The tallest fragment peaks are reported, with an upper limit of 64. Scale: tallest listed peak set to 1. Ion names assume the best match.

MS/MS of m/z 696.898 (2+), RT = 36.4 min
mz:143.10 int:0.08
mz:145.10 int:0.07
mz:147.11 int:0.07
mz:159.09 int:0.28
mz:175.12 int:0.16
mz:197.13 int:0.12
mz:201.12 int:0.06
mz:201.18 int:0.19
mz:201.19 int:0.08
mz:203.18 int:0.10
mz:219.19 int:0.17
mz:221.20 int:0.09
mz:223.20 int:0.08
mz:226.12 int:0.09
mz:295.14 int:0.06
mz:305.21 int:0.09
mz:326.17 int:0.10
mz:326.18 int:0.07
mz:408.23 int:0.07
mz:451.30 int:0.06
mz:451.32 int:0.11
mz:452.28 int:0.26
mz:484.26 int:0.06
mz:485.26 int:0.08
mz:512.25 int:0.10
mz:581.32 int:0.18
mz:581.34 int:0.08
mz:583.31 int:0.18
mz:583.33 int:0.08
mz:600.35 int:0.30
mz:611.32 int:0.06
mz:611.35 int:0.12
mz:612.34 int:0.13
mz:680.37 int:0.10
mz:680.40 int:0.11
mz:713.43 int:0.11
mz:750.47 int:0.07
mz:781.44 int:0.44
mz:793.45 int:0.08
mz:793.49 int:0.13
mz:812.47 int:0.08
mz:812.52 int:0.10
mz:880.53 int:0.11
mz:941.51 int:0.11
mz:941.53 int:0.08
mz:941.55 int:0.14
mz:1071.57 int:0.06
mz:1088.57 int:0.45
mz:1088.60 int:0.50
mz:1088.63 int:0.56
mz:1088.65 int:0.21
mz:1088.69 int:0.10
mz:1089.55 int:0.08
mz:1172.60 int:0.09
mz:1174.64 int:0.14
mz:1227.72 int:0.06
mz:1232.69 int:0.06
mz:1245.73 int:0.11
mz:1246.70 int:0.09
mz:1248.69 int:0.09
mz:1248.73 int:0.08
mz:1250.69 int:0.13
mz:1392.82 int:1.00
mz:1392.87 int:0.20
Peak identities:
| m/z | ion |
|---|---|
| 175.12 | y1 +R |
| 600.35 | y5 |
| 713.43 | y6 +I |
| 941.53 | y8 +EV |
| 452.28 | b1 +[+304.2054]-F |
| 581.32 | b2 +E |
| 680.40 | b3 +V |
| 793.49 | b4 +I |
| 583.31 | y5-NH3 |
| 1088.60 | b7-NH3 |
| 1392.82 | p |
| 305.21 | cleaved tag |
Candidate: [+304.2054]-FEVIPQSIR - 0.99
Modifications: an iTRAQ 8-plex tag on the N-terminus
Molecular formula: C57[13C]7H105N16[15N]O17
Calculated monoisotopic mass: 1391.8080 Da
Explained intensity: 33%
Bond coverage: 5 of 8
Precursor neutral mass: 1391.781 Da
Order not fixed by the main ion series: P5-I8

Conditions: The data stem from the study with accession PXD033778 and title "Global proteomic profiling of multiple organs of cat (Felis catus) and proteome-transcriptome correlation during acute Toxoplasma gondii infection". Sample source (organism): Felis catus. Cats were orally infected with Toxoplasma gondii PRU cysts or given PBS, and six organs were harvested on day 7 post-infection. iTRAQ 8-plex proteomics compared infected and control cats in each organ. Recorded for this sample: time: 7 days post-infection. For digestion, trypsin was used. Spectra from TripleTOF 5600.